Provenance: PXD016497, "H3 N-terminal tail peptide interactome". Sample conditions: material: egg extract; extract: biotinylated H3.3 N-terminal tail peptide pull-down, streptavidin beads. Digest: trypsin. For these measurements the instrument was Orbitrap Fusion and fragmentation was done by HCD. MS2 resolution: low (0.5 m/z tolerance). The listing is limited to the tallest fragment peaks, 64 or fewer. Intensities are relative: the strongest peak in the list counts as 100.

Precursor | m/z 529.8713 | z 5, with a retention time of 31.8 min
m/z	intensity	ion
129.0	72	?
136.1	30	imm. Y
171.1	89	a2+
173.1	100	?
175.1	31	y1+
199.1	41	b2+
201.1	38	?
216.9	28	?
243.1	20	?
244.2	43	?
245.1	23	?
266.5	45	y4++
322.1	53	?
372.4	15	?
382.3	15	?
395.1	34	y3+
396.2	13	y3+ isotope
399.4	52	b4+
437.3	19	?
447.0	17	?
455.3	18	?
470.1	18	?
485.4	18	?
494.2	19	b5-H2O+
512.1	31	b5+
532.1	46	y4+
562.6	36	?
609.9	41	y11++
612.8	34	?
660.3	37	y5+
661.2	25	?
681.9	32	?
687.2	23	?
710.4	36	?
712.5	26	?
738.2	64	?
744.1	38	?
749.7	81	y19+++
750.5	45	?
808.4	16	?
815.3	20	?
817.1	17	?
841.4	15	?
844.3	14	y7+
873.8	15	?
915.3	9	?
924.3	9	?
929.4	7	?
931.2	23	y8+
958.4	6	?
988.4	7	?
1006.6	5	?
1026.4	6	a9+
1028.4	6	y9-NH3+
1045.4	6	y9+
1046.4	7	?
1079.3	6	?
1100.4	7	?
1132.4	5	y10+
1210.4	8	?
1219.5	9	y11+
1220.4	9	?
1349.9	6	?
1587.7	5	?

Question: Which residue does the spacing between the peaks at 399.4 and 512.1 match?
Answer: Measured gap 112.7 versus residue mass 113.1: a match to leucine or isoleucine (L/I).

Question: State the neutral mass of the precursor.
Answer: 2644.320 Da, from (m/z − 1.00728) × 5.

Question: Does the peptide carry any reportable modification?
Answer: Nope.

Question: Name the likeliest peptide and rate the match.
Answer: {"VVSILQEREDKESSNSALQHYGR": "confident, 99%"}

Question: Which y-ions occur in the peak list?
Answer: y1, y3, y4, y5, y7, y8, y9, y10, y11 and y19.